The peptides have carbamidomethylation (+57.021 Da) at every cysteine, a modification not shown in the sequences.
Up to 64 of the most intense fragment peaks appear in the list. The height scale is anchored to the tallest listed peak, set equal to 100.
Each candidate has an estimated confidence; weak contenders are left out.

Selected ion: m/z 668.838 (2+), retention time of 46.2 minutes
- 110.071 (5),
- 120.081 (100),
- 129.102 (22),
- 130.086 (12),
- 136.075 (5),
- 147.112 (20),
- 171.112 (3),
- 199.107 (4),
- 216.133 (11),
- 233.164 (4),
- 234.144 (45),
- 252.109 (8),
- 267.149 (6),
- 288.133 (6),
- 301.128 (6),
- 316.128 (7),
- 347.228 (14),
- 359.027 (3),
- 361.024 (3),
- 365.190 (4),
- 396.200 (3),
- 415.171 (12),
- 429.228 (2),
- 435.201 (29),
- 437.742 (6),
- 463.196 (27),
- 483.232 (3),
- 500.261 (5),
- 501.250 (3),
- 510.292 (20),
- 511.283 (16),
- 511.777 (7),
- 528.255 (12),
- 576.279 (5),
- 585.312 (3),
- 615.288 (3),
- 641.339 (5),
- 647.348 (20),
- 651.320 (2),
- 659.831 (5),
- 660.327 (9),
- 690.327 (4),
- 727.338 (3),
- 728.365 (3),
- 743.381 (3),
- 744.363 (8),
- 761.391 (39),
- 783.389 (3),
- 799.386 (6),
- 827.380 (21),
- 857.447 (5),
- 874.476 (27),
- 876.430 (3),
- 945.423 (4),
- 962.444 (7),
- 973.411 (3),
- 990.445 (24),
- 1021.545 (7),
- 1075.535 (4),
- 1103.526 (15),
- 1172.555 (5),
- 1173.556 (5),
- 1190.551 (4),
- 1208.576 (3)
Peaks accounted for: 147.112 -> y(1)+ +K, 234.144 -> y(2)+ +S, 347.228 -> y(3)+ +L, 510.292 -> y(4)+ +Y, 647.348 -> y(5)+ +H, 761.391 -> y(6)+ +N, 874.476 -> y(7)+ +L, 437.742 -> y(7)++, 1021.545 -> y(8)+ +F, 316.128 -> b(3)+ +[Gln->pyro-Glu]-QGF, 463.196 -> b(4)+ +F, 576.279 -> b(5)+ +L, 690.327 -> b(6)+ +N, 827.380 -> b(7)+ +H, 990.445 -> b(8)+ +Y, 1103.526 -> b(9)+ +L, 1190.551 -> b(10)+ +S, 129.102 -> y(1)-H2O+, 130.086 -> y(1)-NH3+, 216.133 -> y(2)-H2O+, 743.381 -> y(6)-H2O+, 744.363 -> y(6)-NH3+, 857.447 -> y(7)-NH3+, 429.228 -> y(7)-NH3++, 973.411 -> b(8)-NH3+, 1172.555 -> b(10)-H2O+, 288.133 -> a(3)+, 435.201 -> a(4)+, 799.386 -> a(7)+, 962.444 -> a(8)+, 1075.535 -> a(9)+, 659.831 -> precursor-H2O++, 660.327 -> precursor-NH3++, 252.109 -> NH internal, 301.128 -> HY internal, 365.190 -> LNH internal, 415.171 -> NHY internal, 528.255 -> LNHY internal, 110.071 -> imm. H, 120.081 -> imm. F, 136.075 -> imm. Y, 1173.556 -> b(10)-H2O+ 13C
Suggested sequence: [Gln->pyro-Glu]-QGFFLNHYLSK, 0.99
Intensity explained: 87%
Bonds covered: 8 of 10
From protein: Prostaglandin reductase 3 (PTGR3, Q8N4Q0)
Residues: 301-311
Protein's organism: Homo sapiens
Residues the ladder does not order: Q1-F3

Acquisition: Organism: Homo sapiens. Fragmentation = HCD.